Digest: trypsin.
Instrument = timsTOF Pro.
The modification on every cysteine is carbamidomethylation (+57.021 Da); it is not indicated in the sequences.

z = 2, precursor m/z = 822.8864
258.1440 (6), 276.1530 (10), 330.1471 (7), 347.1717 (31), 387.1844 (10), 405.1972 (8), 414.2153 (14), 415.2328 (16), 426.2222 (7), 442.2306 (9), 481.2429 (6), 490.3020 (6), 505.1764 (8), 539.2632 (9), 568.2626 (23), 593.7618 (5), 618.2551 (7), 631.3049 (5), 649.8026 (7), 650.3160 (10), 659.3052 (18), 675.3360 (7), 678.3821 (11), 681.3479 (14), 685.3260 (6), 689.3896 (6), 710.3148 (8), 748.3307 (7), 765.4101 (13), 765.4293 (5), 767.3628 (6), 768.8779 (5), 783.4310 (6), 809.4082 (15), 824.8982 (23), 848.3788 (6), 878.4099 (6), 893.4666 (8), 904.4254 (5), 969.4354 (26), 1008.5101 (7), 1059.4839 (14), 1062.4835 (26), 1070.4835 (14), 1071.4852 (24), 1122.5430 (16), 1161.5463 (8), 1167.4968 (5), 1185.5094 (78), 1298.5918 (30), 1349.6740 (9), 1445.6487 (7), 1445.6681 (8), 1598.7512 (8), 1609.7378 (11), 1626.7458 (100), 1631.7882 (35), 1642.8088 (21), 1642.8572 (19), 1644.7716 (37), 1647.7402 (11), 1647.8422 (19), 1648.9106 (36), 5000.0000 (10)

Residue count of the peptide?
It contains 13 residues.

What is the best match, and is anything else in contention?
{"QAFIDTCQLYEEK": 0.99}

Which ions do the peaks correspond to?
[(1185.5094, "y9"), (347.1717, "b3"), (1298.5918, "y10"), (969.4354, "y7"), (568.2626, "y4"), (659.3052, "b6-NH3"), (809.4082, "y6"), (1070.4835, "y8"), (681.3479, "y5"), (1059.4839, "b9-H2O"), (387.1844, "y3-H2O"), (276.1530, "y2"), (405.1972, "y3"), (1445.6681, "y11"), (330.1471, "b3-NH3"), (649.8026, "y10++"), (258.1440, "y2-H2O"), (1167.4968, "y9-H2O")]